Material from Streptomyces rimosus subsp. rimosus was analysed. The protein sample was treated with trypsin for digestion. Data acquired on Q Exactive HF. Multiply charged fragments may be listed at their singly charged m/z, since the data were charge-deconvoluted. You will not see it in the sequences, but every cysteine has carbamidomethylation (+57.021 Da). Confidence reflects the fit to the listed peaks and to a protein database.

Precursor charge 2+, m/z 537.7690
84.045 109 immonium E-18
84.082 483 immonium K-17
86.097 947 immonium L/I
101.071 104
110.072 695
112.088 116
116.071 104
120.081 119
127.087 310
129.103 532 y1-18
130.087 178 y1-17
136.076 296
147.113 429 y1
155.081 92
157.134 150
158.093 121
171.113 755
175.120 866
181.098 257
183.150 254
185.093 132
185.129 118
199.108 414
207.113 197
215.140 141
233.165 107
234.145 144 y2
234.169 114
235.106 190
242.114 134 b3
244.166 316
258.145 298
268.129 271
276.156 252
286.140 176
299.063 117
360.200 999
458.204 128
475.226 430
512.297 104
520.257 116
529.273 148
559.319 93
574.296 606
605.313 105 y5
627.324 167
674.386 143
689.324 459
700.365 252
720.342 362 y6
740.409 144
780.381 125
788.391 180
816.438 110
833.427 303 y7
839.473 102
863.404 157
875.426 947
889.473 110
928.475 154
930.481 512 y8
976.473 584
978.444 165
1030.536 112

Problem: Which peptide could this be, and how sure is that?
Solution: SGPLDEEISK, probability 99%

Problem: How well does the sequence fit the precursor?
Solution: Using the theoretical m/z of 537.7693, one obtains an error of -0.6 ppm.

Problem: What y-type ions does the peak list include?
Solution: y1, y2, y5, y6, y7 and y8.

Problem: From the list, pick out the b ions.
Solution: b3.

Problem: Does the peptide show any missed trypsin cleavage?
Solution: No missed cleavages.